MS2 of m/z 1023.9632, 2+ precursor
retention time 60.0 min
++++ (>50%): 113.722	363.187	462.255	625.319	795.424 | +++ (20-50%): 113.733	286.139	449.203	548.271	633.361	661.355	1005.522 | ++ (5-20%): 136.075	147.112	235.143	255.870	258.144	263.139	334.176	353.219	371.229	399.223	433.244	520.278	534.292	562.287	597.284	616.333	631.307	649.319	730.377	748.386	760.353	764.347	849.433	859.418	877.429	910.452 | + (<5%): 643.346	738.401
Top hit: DGSGVGAALC[Nethylmaleimide]AQAAQAM[Oxidation]EQK
Confidence: 60%
Could also be: something unlisted 40%
Peak annotations: {"147.112": "y1", "258.144": "y2-NH3"}

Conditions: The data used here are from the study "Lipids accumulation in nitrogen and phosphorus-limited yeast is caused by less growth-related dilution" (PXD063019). Organisms in this study: Yarrowia lipolytica and Rhodotorula toruloides. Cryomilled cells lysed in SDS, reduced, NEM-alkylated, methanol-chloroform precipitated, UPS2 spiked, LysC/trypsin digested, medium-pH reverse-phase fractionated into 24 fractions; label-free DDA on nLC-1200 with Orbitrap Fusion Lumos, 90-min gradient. Sample details: strain: IFO0880; material: cells; method: label-free data-dependent acquisition, Orbitrap Fusion Lumos. Protease for the digest: trypsin. Which fragmentation method? HCD.